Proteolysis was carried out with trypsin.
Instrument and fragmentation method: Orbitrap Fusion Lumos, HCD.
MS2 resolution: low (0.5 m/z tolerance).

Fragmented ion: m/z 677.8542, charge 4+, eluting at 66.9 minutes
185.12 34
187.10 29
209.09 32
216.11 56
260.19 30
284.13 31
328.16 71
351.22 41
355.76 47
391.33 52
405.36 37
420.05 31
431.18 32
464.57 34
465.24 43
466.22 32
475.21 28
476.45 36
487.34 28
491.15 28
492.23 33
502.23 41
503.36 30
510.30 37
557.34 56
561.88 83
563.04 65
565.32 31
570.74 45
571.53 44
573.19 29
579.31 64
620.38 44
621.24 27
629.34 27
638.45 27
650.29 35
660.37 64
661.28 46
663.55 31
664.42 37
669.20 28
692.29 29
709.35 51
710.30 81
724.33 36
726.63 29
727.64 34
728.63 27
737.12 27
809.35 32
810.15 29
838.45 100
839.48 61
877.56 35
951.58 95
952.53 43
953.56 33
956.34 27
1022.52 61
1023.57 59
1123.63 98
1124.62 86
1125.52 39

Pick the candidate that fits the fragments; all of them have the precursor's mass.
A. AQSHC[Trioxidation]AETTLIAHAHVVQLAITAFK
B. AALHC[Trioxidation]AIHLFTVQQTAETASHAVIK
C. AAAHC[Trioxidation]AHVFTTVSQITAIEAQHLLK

It is C, AAAHC[Trioxidation]AHVFTTVSQITAIEAQHLLK. b and y ions with a match: 7 for A, 13 for B and 26 for C.

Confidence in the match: 85%
Annotation:
y3^2: 187.10
y2: 260.19
b4: 351.22
b8^2: 405.36
b5: 502.23
y4: 510.30
b6: 573.19
y5-H2O or b12-H2O^2: 620.38
b12^2: 629.34
y5: 638.45
b7-H2O: 692.29
y6: 709.35
b7: 710.30
y13^2: 726.63
b14^2: 737.12
b8: 809.35
y7: 838.45
y7+i: 839.48
y8: 951.58
y8+i: 952.53
b9: 956.34
y9: 1022.52
y10: 1123.63
y10+i: 1124.62